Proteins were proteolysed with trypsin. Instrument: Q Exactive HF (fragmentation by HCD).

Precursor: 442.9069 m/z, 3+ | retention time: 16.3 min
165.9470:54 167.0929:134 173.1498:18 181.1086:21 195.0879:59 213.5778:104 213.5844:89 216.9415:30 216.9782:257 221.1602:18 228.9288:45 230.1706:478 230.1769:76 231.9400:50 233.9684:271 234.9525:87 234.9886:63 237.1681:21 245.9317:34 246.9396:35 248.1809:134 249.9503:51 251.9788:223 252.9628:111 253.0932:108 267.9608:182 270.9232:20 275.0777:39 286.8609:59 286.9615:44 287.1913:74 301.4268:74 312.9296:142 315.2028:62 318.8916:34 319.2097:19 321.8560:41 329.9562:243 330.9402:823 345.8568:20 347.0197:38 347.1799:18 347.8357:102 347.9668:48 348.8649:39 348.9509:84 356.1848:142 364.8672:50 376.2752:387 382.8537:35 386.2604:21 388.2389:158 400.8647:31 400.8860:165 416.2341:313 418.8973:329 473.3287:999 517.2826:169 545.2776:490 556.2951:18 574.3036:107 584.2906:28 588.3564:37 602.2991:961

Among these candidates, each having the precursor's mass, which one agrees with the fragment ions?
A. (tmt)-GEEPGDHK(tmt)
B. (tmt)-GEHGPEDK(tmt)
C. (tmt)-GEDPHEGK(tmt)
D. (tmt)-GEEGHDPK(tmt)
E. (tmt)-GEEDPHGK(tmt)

D fits best. Ion matches (b and y): 4 for A, 3 for B, 3 for C, 8 for D and 4 for E.

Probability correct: 99%
Assigned peaks: whole tag (230.17), y2++ (237.17), b1 (287.19), y1 (376.28), a2 (388.24), b2 (416.23), y2 (473.33), a3 (517.28), b3 (545.28), a4 (574.30), b4-H2O (584.29), y3 (588.36), b4 (602.30)